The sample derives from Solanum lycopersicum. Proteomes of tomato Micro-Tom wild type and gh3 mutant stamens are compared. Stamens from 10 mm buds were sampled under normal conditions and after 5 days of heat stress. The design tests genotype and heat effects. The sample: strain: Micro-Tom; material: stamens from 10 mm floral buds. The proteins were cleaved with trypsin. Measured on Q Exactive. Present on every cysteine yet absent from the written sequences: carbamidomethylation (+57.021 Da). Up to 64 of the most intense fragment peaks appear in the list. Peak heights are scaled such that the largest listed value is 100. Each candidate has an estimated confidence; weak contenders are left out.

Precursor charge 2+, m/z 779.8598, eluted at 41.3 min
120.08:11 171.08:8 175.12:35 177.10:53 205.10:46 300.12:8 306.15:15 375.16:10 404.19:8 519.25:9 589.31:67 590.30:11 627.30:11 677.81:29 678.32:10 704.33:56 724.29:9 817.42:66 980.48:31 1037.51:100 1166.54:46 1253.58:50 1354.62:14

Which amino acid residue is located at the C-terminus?
It is arginine (R).

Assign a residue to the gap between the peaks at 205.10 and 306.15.
Observed difference: 101.05. Matching residue: threonine (T). Residue mass: 101.05.

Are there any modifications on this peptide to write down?
No, none.

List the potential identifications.
GFTSEGYIDGKNDR (prob. 99%)

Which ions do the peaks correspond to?
y9 (1037.51) | y5 (589.31) | y7 (817.42) | y6 (704.33) | a2 (177.10) | y11 (1253.58) | y10 (1166.54) | b2 (205.10) | y1 (175.12) | y8 (980.48) | y12(2+) (677.81) | b3 (306.15) | y12 (1354.62) | imm. F (120.08) | y11(2+) (627.30) | b4-H2O (375.16) | y9(2+) (519.25) | b7-H2O (724.29) | y3 (404.19)

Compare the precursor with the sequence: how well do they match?
The theoretical m/z is 779.8603, which gives an error of -0.6 ppm.

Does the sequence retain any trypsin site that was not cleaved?
The count is 1, after K11.

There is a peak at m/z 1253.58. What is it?
m/z 1253.58 is due to y11, that is, the last 11 residues (SEGYIDGKNDR), charge 1+.

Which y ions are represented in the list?
y1, y3, y5, y6, y7, y8, y9, y10, y11 and y12.